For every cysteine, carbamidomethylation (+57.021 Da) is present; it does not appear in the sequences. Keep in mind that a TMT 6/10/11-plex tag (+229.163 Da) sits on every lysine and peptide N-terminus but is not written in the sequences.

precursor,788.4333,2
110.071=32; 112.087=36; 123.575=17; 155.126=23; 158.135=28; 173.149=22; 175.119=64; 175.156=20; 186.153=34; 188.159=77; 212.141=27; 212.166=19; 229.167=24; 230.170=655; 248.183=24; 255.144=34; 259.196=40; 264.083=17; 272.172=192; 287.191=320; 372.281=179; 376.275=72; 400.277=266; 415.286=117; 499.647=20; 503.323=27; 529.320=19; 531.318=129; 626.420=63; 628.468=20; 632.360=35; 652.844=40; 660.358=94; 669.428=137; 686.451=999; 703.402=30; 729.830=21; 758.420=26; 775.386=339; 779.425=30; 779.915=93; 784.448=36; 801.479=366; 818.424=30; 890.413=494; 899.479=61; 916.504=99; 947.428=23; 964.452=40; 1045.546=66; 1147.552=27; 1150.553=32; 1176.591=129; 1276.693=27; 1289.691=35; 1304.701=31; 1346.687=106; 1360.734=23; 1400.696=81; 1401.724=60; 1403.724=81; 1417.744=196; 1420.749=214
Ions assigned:
* 175.119 = y1 +R
* 272.172 = y2 +P
* 686.451 = y4 +GK
* 801.479 = y5 +D
* 916.504 = y6 +D
* 1045.546 = y7 +E
* 1176.591 = y8 +M
* 287.191 = b1 +G
* 400.277 = b2 +L
* 531.318 = b3 +M
* 660.358 = b4 +E
* 775.386 = b5 +D
* 890.413 = b6 +D
* 947.428 = b7 +G
* 1304.701 = b8 +K
* 652.844 = b8^2+
* 255.144 = y2-17
* 669.428 = y4-17
* 784.448 = y5-17
* 899.479 = y6-17
* 259.196 = a1
* 372.281 = a2
* 503.323 = a3
* 632.360 = a4
* 1276.693 = a8
* 779.425 = prec-18^2+
* 779.915 = prec-17^2+
* 415.286 = int GK
* 112.087 = immonium R-17
* 230.170 = intact tag
Candidates:
- GLMEDDGKPR [0.99]
Mods: only the fixed ones
Formula: C61[13C]8H116N16[15N]2O21S
Calculated mass: 1574.8492 Da
Mass error: +1.8 ppm
Protein match: Ribosomal protein S6 kinase alpha-1 (RPS6KA1, Q15418)
Protein positions: 385-394
Organism: Homo sapiens
Cleavage: one end was not made by the enzyme

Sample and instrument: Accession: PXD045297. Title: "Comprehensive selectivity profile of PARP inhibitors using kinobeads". The sample derives from Homo sapiens. Recorded for this sample: material: lysate mix of HEK293, K-562, HepG2 cells and placenta; method: kinobeads pull-down, TMT labelled. Digestion was done with trypsin.